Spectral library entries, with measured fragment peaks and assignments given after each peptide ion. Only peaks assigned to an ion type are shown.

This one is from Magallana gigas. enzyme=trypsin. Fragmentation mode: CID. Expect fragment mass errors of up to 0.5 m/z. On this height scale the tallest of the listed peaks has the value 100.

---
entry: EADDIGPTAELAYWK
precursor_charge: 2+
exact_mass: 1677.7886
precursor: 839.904
mz_values: [298.19, 333.25, 413.10, 496.31, 516.29, 526.06, 544.23, 545.24, 567.28, 583.30, 601.21, 680.52, 799.50, 809.49, 880.46, 1078.55, 1079.55, 1094.36, 1112.49, 1135.53, 1136.55, 1165.33, 1183.32, 1184.32, 1248.50, 1249.65, 1328.43]
intensity_values: [3.34, 8.12, 14.25, 14.50, 6.26, 12.40, 16.41, 3.81, 8.27, 9.91, 11.57, 7.97, 3.84, 10.69, 4.51, 38.45, 18.46, 3.34, 4.83, 100.00, 52.83, 5.91, 9.65, 3.79, 6.65, 4.08, 5.18]
label: ["b3-H2O", "y2", "b4-H2O", "y3", "a5", "b5-H2O", "b5", "b5 M+1", "y4", "b6-H2O", "b6", "y5", "b8", "y6", "y7", "y9", "y9 M+1", "b11-H2O", "b11", "y10", "y10 M+1", "b12-H2O", "b12", "b12 M+1", "y11", "y11 M+1", "b13-H2O"]
Probability: 99%